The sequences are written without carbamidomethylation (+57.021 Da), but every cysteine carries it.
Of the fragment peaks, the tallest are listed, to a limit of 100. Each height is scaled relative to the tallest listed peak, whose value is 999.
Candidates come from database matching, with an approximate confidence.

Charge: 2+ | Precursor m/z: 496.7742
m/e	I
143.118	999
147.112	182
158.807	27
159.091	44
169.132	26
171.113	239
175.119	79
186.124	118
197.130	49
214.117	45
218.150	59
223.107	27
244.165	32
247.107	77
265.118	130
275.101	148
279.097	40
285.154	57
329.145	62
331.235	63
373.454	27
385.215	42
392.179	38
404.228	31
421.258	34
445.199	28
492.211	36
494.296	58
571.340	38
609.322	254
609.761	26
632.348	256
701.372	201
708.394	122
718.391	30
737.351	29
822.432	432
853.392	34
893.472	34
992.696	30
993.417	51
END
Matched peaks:
* 143.118 = a2
* 822.432 = y7
* 609.322 = y5
* 171.113 = b2
* 147.112 = y1
* 708.394 = y6
* 186.124 = int NV-CO
* 331.235 = y3
* 329.145 = int NVD
* 218.150 = y2
* 494.296 = y4
* 285.154 = b3
* 214.117 = int NV
* 279.097 = int DY
* 392.179 = int DYL
* 492.211 = int NVDY
Proposed sequence: GINVDYLAK, probability 0.99
Modifications: none; Theoretical neutral mass: 991.5338 Da; Precursor error: +0.0 ppm; Share of listed intensity explained: 65%; Backbone bonds with an ion: 7 of 8; Taxon: Caenorhabditis elegans; Precursor neutral mass: 991.534 Da; Order taken from the database: G1-I2

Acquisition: In terms of species, the sample is from Caenorhabditis elegans. The peptides come from proteins digested with trypsin. The data come from Q Exactive. Peaks come from MaxQuant's processed lists, in which most multiply charged fragments are given as 1+.